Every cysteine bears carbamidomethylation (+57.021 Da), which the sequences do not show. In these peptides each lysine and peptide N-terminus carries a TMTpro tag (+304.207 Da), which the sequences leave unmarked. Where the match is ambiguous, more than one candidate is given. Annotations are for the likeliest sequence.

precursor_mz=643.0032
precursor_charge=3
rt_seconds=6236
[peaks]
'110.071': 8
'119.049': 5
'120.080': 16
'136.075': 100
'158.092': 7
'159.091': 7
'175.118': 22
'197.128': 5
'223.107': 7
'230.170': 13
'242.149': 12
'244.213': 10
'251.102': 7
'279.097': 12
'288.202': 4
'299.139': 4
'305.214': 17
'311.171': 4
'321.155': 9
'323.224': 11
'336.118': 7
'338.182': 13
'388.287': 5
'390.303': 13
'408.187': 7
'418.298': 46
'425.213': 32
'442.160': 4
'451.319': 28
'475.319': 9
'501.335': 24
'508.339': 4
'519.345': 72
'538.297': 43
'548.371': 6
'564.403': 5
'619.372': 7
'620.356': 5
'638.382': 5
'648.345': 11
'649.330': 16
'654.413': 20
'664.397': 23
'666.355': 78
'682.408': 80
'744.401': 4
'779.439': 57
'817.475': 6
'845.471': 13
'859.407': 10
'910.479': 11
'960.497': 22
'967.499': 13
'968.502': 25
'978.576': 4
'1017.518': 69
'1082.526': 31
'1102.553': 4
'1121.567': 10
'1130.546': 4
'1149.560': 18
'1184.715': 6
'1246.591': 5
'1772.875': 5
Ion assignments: 175.12 [y1 +R], 338.18 [y2 +Y], 425.21 [y3 +S], 538.30 [y4 +L], 666.36 [y5 +Q], 779.44 [y6 +I], 910.48 [y7 +M], 967.50 [y8 +G], 1082.53 [y9 +D], 418.30 [b1 +L], 519.35 [b2 +T], 682.41 [b3 +Y], 845.47 [b4 +Y], 960.50 [b5 +D], 1017.52 [b6 +G], 158.09 [y1-NH3], 321.16 [y2-NH3], 408.19 [y3-NH3], 648.35 [y5-H2O], 649.33 [y5-NH3], 501.34 [b2-H2O], 664.40 [b3-H2O], 1130.55 [b7-H2O], 390.30 [a1], 654.41 [a3], 817.48 [a4], 223.11 [int SY-CO], 242.15 [int IQ], 251.10 [int SY], 279.10 [int YD], 336.12 [int YDG], 442.16 [int YYD], 136.08 [imm(Y)], 305.21 [whole tag]
First choice: LTYYDGMIQLSYR, near certain
Modified residues: only the fixed ones
Elemental formula: C82[13C]7H136N18[15N]2O25S
Mass error: -0.2 ppm
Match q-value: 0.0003
Species: Mus musculus
Measured neutral mass: 1925.988 Da
Residues whose order the peaks leave open: none

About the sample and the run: Sample source (organism): Mus musculus. Sample details: material: chondrocytes; extract: total protein (unenriched); fraction: 01. Proteolysis was carried out with trypsin. Instrument: Orbitrap Fusion Lumos.